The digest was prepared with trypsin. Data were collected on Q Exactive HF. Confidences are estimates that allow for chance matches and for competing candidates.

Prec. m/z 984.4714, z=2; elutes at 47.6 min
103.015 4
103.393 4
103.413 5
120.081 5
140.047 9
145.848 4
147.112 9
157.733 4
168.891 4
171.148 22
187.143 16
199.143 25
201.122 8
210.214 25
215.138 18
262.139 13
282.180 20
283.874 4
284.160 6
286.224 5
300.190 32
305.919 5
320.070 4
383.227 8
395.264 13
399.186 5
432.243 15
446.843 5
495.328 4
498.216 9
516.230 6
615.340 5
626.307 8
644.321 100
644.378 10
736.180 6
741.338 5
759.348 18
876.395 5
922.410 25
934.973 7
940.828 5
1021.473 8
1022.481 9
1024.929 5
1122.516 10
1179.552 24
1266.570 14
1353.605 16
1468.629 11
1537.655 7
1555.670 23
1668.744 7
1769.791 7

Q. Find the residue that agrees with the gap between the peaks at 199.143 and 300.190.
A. The spacing comes out at 101.047. That corresponds to threonine (T), residue mass 101.048.

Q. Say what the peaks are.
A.
m/z 147.112: y_1
m/z 262.139: y_2
m/z 432.243: y_4
m/z 644.321: y_6
m/z 759.348: y_7
m/z 922.410: y_8
m/z 1021.473: y_9
m/z 1122.516: y_10
m/z 1179.552: y_11
m/z 1266.570: y_12
m/z 1353.605: y_13
m/z 1468.629: y_14
m/z 1555.670: y_15
m/z 1668.744: y_16
m/z 1769.791: y_17
m/z 199.143: b_2
m/z 300.190: b_3
m/z 615.340: b_6
m/z 626.307: y_6-H2O
m/z 741.338: y_7-H2O
m/z 1537.655: y_15-H2O
m/z 876.395: y_17-H2O^2
m/z 282.180: b_3-H2O
m/z 395.264: b_4-H2O
m/z 171.148: a_2
m/z 187.143: internal TL-CO
m/z 201.122: internal VT
m/z 215.138: internal TL
m/z 498.216: internal PDGID
m/z 1022.481: y_9 isotope

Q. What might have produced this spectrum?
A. VVTLSDSSGTVYDPDGIDK
How sure: 99%

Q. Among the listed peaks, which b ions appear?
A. b2, b3 and b6.

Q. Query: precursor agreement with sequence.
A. Calc. m/z 984.4758, error -4.5 ppm.

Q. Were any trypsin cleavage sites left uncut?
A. No.